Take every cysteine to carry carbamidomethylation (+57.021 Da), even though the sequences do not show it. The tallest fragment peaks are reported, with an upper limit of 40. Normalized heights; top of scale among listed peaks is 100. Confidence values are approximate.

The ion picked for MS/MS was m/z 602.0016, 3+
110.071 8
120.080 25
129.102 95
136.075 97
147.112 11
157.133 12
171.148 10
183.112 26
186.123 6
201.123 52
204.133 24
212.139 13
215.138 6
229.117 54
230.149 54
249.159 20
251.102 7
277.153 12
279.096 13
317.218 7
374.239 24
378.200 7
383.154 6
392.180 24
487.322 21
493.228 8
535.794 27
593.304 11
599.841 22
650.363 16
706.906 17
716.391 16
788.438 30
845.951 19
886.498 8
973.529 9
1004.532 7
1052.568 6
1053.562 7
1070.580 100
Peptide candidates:
  LDYLTKPSGLNDIGLGK, 0.99
PTMs: none | Elemental formula: C81H134N20O26 | Precursor mass error: +2.9 ppm | Intensity explained: 90% | Cleavages seen: 14 of 16
Annotated peaks:
110.071 8 none
120.080 25 none
129.102 95 y1-H2O
136.075 97 immonium Y
147.112 11 y1
157.133 12 none
171.148 10 none
183.112 26 none
186.123 6 y2-H2O
201.123 52 a2
204.133 24 y2
212.139 13 internal TK-H2O
215.138 6 internal LT
229.117 54 b2
230.149 54 internal TK
249.159 20 internal YL-CO
251.102 7 internal DY-CO
277.153 12 internal YL
279.096 13 internal DY
317.218 7 y3
374.239 24 y4
378.200 7 internal YLT
383.154 6 none
392.180 24 b3
487.322 21 y5
493.228 8 internal DYLT
535.794 27 y11++
593.304 11 b11-NH3++
599.841 22 y12++
650.363 16 y13++
706.906 17 y14++
716.391 16 y7
788.438 30 y15++
845.951 19 y16++
886.498 8 y9
973.529 9 y10
1004.532 7 none
1052.568 6 y11-H2O
1053.562 7 y11-NH3
1070.580 100 y11

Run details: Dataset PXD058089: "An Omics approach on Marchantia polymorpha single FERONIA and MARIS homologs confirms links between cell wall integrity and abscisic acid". Source organism: Marchantia polymorpha. Recorded for this sample: run type: fraction series; material: thallus with rhizoids; pooled conditions: Tak-1, Tak-2, Mpfer-1, Mpmri-1; extract: strong cation exchange fractionation; fraction: SCX fraction 8. enzyme=trypsin. The mass spectrometer used was Q Exactive Plus, with HCD as the fragmentation method.